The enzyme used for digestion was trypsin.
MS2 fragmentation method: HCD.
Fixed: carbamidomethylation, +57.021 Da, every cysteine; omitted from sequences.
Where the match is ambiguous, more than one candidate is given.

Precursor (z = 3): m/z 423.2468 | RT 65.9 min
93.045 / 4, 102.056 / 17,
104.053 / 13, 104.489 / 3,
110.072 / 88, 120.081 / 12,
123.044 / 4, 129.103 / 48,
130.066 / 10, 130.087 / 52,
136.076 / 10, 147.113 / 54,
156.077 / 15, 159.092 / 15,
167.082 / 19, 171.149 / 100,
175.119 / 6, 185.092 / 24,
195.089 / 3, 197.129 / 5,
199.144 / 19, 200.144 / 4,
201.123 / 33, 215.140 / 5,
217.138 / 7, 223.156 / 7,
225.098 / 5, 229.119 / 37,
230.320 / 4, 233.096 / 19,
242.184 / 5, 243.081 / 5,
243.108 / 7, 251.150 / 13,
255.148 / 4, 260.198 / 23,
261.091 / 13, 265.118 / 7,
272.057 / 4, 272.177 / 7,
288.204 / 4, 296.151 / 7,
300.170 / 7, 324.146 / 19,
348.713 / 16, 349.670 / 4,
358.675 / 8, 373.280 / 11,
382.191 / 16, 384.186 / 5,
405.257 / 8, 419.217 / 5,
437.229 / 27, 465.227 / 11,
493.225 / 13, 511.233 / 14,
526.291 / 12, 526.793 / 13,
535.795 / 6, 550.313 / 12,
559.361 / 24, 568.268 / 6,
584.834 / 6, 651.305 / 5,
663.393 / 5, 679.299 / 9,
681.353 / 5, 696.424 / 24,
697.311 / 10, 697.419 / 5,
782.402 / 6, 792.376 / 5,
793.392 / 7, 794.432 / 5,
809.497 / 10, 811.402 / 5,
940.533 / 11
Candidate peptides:
  VVEMLHWLLK | secure, 99%
Mods: none; Precursor error: +2.1 ppm; Matched intensity: 74%; Bond coverage: 9 of 9; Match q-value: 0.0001; Precursor neutral mass: 1266.719 Da
Assigned peaks:
171.149: a2
110.072: Imm-H
147.113: y1
130.087: y1-NH3
129.103: y1-H2O
229.119: internal-VE
201.123: internal-VE-CO
437.229: internal-LHW
559.361: y4
696.424: y5
260.198: y2
233.096: internal-EM-CO
324.146: internal-HW
199.144: b2
102.056: Imm-E
348.713: y5++
382.191: internal-MLH
159.092: Imm-W
511.233: internal-EMLH
251.150: internal-LH
261.091: internal-EM
526.793: y8-NH3++
104.053: Imm-M
550.313: internal-LHWL
526.291: y8-H2O++
373.280: y3
940.533: y7
809.497: y6
405.257: y6++
223.156: internal-LH-CO
300.170: internal-WL
272.177: internal-WL-CO
296.151: internal-HW-CO
584.834: y9++
568.268: internal-MLHW
243.081: internal-EM-H2O
242.184: y2-H2O